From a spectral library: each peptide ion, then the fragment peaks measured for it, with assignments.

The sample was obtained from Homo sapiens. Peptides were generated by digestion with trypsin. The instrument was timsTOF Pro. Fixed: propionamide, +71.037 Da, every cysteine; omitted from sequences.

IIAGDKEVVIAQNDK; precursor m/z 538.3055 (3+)
  268.977;6
  336.416;6
  358.181;10
  363.689;7
  369.226;13
  372.187;11 <internal AGDK>
  376.184;31 <y3+>
  387.190;8
  402.196;6
  420.725;7
  430.193;12 <internal GDKE>
  469.206;12
  472.227;11
  473.230;22
  483.225;28
  483.305;7
  486.230;9 <y4-H2O+>
  487.210;23 <y4-NH3+>
  501.233;33
  503.345;10
  504.243;16 <y4+>
  524.295;8
  529.268;18
  529.739;12
  539.922;7
  548.587;6
  557.228;9
  557.284;8
  558.250;15 <y5-NH3+>
  569.353;9
  572.319;6 <y10++>
  572.820;8 <y10++ 13C>
  573.278;7
  573.372;10
  575.281;95 <y5+>
  584.313;7
  596.329;6
  597.339;12
  598.340;13
  600.298;55
  601.318;7
  608.288;8
  614.319;15
  620.319;6
  628.331;6
  641.324;10
  641.771;6
  643.286;7
  644.409;24
  658.344;15 <y12++>
  670.313;9
  671.336;15 <y6-NH3+>
  671.370;10
  672.378;13
  685.356;8 <y13-NH3++>
  688.359;100 <y6+>
  689.333;7
  693.323;7
  698.342;9
  699.368;33
  703.325;6
  709.393;9 <b7-H2O+>
  713.381;24
  727.398;43 <b7+>
  741.324;11
  741.403;7 <y14-H2O++>
  750.375;11
  750.400;7 <y14++>
  758.866;8
  760.435;10
  761.442;13
  766.419;7
  770.409;6 <y7-NH3+>
  777.401;6
  784.423;10
  787.433;67 <y7+>
  805.396;13
  812.448;30
  813.469;9
  826.470;28 <b8+>
  844.390;7
  848.907;6
  857.450;6
  873.475;8
  874.474;38
  886.494;35 <y8+>
  892.443;6
  911.405;7
  922.487;9
  925.532;20 <b9+>
  940.419;8
  976.529;7
  986.482;12
  991.500;6
  998.536;9
  1015.543;38 <y9+>
  1306.631;14
  1386.719;98 <y13+>
  1500.809;28
  1531.768;9
Reliability: 99%

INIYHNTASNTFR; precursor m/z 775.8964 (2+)
  228.137;2 <b2+>
  341.211;2
  341.223;4 <b3+>
  344.149;4
  357.174;2
  418.193;2
  422.212;2
  428.248;2
  520.203;1
  524.257;7 <y9++>
  543.278;3
  552.313;4
  559.232;2
  565.228;3
  566.181;2
  579.249;2
  583.627;2
  595.276;1
  597.751;1
  606.786;4 <b11-NH3++>
  614.324;1
  624.302;2 <y5+>
  628.302;2
  631.235;2
  637.325;2
  639.778;4
  641.339;6 <b5+>
  642.308;2
  644.291;1
  644.349;2
  644.765;2
  654.280;2
  656.252;2
  662.330;5 <y11++>
  668.290;1
  672.326;1
  680.405;3
  695.357;3 <y6+>
  696.346;3
  699.329;7
  699.413;2
  703.285;1
  704.829;2
  709.367;3
  711.360;3
  719.346;3 <y12++>
  719.386;2
  724.839;4
  740.367;23
  749.379;2
  761.391;5
  766.857;2
  767.377;8 <p-NH3++>
  767.883;10 <p-NH3++ 13C>
  777.833;4
  785.458;2
  794.402;3
  796.391;2 <y7+>
  812.415;10
  839.362;1
  853.409;4
  856.431;5 <b7+>
  902.513;2
  907.534;2
  910.425;8 <y8+>
  910.456;3 <b8-NH3+>
  910.479;4
  927.466;2 <b8+>
  967.443;2
  968.403;2
  988.539;2
  995.468;2
  1023.567;3
  1030.477;3 <y9-NH3+>
  1036.462;2
  1038.439;2
  1040.518;2
  1047.492;9 <y9+>
  1047.542;2
  1066.412;1
  1104.578;3
  1129.552;2
  1210.561;2 <y10+>
  1211.554;3
  1212.508;3
  1213.490;4
  1222.509;2
  1295.578;3
  1297.574;4
  1321.716;5
  1422.667;4
  1427.722;4
  1438.683;7
  1501.710;3
  1509.755;7
  1515.716;3
  1551.659;7
  1551.780;100
  1551.880;11
  1553.464;3
Reliability: 99%

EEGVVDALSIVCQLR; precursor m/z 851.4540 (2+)
  241.087;16
  254.080;7
  264.145;7
  272.095;14
  286.139;8 <internal EGV>
  311.143;9
  318.178;9
  318.187;7
  345.177;7
  353.151;9
  369.180;20
  385.214;13
  387.188;11 <a4+>
  398.185;7
  415.182;26 <b4+>
  416.255;8 <y3+>
  423.179;7
  433.207;7
  435.146;8
  436.159;18
  438.240;11
  459.189;9
  460.228;8
  479.223;7
  486.258;18
  496.240;17 <b5-H2O+>
  514.265;7
  515.269;8
  516.235;7
  525.274;7
  528.211;7
  528.297;9 <y9-H2O++>
  545.279;8
  555.216;10
  557.244;8
  571.306;7
  572.301;99 <y4-H2O+>
  572.325;25
  573.243;18
  582.313;11
  582.329;7
  583.232;17
  590.272;7
  590.310;54 <y4+>
  592.298;7
  600.229;7
  602.258;11
  611.269;7 <b6-H2O+>
  629.282;14 <b6+>
  645.357;11
  656.371;9
  657.333;10
  682.294;9 <b7-H2O+>
  685.391;19 <y12-NH3++>
  686.393;20
  689.380;48 <y5+>
  699.296;14
  700.313;44 <b7+>
  713.892;8 <y13-NH3++>
  737.366;7
  775.401;12
  782.412;8
  795.385;8 <b8-H2O+>
  802.464;41 <y6+>
  810.359;10
  831.933;7
  833.388;13
  839.408;9
  843.968;9
  855.428;10
  869.475;7
  871.467;10 <y7-H2O+>
  872.475;25 <y7-NH3+>
  882.411;16 <b9-H2O+>
  889.495;100 <y7+>
  907.454;9
  928.513;31
  929.512;59
  985.539;9 <y8-NH3+>
  995.491;23 <b10-H2O+>
  997.397;8
  1000.499;23
  1002.577;36 <y8+>
  1016.514;8
  1057.558;19
  1074.623;21
  1100.579;18
  1112.572;7 <b11+>
  1178.065;8
  1188.638;67 <y10+>
  1198.605;8
  1247.644;7
  1248.666;10
  1285.668;9
  1287.701;69 <y11+>
  1298.610;7
  1336.662;7
  1355.652;12
  1515.783;21
  1701.863;24
Reliability: 99%